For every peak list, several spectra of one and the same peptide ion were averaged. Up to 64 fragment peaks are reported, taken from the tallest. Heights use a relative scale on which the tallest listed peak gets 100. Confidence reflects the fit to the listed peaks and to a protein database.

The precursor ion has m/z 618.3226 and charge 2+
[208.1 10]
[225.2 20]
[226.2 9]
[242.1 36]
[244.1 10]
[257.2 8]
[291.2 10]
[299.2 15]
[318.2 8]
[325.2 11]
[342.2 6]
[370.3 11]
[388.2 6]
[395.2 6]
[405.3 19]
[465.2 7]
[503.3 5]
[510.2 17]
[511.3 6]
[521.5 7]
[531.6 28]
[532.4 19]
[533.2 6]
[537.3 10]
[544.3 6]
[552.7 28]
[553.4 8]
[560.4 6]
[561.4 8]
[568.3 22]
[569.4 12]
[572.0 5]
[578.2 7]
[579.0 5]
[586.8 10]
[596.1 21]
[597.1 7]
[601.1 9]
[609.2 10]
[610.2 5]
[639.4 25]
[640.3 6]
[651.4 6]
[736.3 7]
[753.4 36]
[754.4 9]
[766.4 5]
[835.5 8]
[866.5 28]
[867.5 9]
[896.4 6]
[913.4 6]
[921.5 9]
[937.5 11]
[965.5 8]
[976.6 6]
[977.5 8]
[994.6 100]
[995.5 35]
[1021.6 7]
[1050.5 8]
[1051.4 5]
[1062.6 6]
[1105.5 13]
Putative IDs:
- IQGAINAYNSGK	99%
Mods: none
Formula: C53H86N16O18
Bonds covered: 8 of 11
From protein: Protein SanA (sanA, P0AFY2)
Order not shown by the fragments: I1-Q2, S10-K12
Fragment assignments:
| m/z | ion |
|---|---|
| 291.2 | y3 |
| 405.3 | y4 |
| 568.3 | y5 |
| 639.4 | y6 |
| 753.4 | y7 |
| 866.5 | y8 |
| 937.5 | y9 |
| 994.6 | y10 |
| 242.1 | b2 |
| 299.2 | b3 |
| 370.3 | b4 |
| 388.2 | y4-NH3 |
| 736.3 | y7-NH3 |
| 976.6 | y10-H2O |
| 977.5 | y10-NH3 |
| 225.2 | b2-NH3 |
| 465.2 | b5-H2O |
| 651.4 | b7-NH3 |
| 342.2 | a4 |
| 609.2 | parent-H2O²⁺ |
| 640.3 | y6+i |
| 754.4 | y7+i |
| 867.5 | y8+i |
| 995.5 | y10+i |

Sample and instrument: The biological source of the sample is Escherichia coli. Fragmentation technique: HCD. Fragment m/z values are accurate only to about 0.5.